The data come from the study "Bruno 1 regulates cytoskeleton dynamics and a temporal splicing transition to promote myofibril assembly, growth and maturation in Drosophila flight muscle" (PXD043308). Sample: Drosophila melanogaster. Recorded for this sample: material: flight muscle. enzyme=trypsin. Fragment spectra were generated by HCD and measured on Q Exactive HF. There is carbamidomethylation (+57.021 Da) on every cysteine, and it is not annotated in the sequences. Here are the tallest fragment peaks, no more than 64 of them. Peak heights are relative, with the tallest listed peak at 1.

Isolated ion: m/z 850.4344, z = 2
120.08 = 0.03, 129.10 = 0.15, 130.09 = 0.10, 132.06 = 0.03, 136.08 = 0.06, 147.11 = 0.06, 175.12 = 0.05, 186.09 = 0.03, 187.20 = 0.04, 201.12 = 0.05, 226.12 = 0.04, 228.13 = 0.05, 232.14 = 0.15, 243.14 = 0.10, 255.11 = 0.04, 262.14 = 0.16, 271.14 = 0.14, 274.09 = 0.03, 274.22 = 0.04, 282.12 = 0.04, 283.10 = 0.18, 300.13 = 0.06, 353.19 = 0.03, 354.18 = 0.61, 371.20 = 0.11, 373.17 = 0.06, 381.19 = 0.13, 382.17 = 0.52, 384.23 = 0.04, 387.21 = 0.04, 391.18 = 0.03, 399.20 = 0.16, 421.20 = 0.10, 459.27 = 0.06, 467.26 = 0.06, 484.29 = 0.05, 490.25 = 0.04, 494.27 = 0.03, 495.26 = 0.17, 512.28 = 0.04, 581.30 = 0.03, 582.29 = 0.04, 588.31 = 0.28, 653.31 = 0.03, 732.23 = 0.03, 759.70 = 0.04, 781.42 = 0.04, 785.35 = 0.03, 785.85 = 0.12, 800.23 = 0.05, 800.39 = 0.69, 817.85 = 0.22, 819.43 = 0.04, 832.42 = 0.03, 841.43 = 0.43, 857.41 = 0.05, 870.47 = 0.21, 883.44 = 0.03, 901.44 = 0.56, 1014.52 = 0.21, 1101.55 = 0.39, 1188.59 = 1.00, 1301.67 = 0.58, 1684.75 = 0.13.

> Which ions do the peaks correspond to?
mz,ion
175.12,y1+
186.09,b2+
201.12,IS internal
228.13,NL internal
232.14,y2+
271.14,GGGV internal
282.12,b4-H2O+
283.10,b4-NH3+
300.13,b4+
371.20,a5+
381.19,b5-H2O+
382.17,b5-NH3+
399.20,b5+
459.27,y4+
484.29,a6+
494.27,b6-H2O+
495.26,b6-NH3+
512.28,b6+
582.29,b7-NH3+
588.31,y5+
781.42,b9-H2O+
800.39,y7+
841.43,prec-H2O++
901.44,y8+
1014.52,y9+
1101.55,y10+
1188.59,y11+
1301.67,y12+

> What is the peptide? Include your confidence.
* QGGGVISSITPDENLGR [confident]